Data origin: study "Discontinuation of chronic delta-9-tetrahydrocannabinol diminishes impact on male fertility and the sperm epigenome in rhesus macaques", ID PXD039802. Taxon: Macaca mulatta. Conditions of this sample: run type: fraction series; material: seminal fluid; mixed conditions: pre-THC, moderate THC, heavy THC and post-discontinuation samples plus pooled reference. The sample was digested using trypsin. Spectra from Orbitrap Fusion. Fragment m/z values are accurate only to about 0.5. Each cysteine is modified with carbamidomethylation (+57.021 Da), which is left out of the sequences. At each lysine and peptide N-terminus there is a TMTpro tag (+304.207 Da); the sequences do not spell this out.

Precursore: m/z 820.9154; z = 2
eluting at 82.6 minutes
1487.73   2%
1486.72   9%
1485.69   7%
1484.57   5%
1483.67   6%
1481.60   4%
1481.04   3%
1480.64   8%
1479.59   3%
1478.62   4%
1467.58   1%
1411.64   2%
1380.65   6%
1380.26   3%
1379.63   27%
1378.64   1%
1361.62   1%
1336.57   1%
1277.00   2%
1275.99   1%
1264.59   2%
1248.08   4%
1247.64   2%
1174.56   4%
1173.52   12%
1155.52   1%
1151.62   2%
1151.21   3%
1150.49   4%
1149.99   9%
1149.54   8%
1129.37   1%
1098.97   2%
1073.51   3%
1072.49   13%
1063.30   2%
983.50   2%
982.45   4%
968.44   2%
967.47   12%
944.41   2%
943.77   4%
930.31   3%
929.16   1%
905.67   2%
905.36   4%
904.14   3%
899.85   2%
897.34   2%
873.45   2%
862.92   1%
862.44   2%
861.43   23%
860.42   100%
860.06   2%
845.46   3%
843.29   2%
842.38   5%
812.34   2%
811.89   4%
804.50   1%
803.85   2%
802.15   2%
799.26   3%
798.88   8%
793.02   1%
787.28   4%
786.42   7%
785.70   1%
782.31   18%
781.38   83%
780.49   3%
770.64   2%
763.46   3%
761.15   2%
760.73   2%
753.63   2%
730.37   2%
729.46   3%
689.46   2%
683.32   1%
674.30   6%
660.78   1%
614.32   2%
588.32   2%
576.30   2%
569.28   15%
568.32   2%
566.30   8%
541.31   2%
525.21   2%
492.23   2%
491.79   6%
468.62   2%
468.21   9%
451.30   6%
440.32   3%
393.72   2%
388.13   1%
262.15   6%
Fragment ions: none made
Leading candidate: no peptide assigned
Neutral mass: 1639.816 Da